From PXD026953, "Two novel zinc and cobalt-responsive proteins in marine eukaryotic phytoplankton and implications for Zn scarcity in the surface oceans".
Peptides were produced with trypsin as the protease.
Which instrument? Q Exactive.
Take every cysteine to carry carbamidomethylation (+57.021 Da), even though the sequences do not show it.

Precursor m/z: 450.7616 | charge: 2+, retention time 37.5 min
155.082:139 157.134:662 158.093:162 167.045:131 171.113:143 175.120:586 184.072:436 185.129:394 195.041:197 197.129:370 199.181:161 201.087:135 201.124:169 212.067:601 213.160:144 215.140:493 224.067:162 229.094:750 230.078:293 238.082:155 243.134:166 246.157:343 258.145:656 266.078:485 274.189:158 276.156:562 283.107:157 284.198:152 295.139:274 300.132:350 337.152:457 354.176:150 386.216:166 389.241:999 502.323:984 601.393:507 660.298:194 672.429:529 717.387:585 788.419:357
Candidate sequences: {"NNAVILEK": "98%"}
Modified residues: none
Elemental formula: C39H69N11O13
Calculated monoisotopic mass: 899.5076 Da
Matched intensity: 50%
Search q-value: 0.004
Protein: Elongation factor G, mitochondrial (THAPSDRAFT_25629, B8CET1)
Residues: 481-488
Observed mass: 899.509 Da
Fragment assignments: 276.156 y2, 389.241 y3, 502.323 y4, 601.393 y5, 672.429 y6, 229.094 b2, 300.132 b3, 258.145 y2-H2O, 212.067 b2-NH3, 283.107 b3-NH3, 171.113 AV internal, 213.160 VI internal, 215.140 LE-CO internal, 243.134 LE internal, 284.198 AVI internal